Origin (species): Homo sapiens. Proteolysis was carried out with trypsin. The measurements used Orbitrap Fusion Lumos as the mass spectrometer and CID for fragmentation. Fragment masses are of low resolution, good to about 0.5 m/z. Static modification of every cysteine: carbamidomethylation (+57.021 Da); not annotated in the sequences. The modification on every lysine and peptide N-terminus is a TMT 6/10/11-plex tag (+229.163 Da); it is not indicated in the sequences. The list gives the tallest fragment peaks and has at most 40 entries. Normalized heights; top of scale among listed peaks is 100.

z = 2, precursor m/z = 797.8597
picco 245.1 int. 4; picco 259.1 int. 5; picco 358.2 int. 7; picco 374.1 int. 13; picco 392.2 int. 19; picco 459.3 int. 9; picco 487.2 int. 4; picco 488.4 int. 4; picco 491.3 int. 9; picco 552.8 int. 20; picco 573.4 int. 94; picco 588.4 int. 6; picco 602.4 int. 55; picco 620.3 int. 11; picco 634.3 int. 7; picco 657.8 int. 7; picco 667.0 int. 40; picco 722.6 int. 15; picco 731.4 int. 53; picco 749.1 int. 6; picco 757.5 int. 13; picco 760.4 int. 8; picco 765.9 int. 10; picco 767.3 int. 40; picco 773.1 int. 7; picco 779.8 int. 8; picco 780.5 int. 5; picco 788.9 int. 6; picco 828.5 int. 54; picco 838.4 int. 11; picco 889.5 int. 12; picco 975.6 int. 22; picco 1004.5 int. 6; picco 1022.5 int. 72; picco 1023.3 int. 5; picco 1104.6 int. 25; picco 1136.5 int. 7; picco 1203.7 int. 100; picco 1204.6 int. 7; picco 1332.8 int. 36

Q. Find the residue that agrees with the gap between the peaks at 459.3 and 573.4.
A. Observed difference: 114.1. Matching residue: asparagine (N). Residue mass: 114.0.

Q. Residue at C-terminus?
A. Aspartate, D.

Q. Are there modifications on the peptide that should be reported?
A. Yes, report oxidation on M7.

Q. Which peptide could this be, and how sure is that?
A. QTNPSAM[+15.9949]EVEED
Confidence: 0.99

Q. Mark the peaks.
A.
mz,ion
392.2,y_3+
491.3,y_4+
620.3,y_5+
767.3,y_6+
838.4,y_7+
1022.5,y_9+
1136.5,y_10+
358.2,b_1+
459.3,b_2+
573.4,b_3+
757.5,b_5+
828.5,b_6+
975.6,b_7+
1104.6,b_8+
1203.7,b_9+
1332.8,b_10+
245.1,y_2-H2O+
374.1,y_3-H2O+
1004.5,y_9-H2O+
788.9,p-H2O++
1023.3,y_9+ isotope
1204.6,b_9+ isotope

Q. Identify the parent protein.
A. Transitional endoplasmic reticulum ATPase (VCP, P55072), residues 714 to 725.

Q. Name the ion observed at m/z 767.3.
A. The identity of the m/z 767.3 peak is y_6+: the last 6 residues (MEVEED), charge 1+.

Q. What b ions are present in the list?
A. b1, b2, b3, b5, b6, b7, b8, b9 and b10.

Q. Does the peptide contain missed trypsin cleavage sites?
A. No.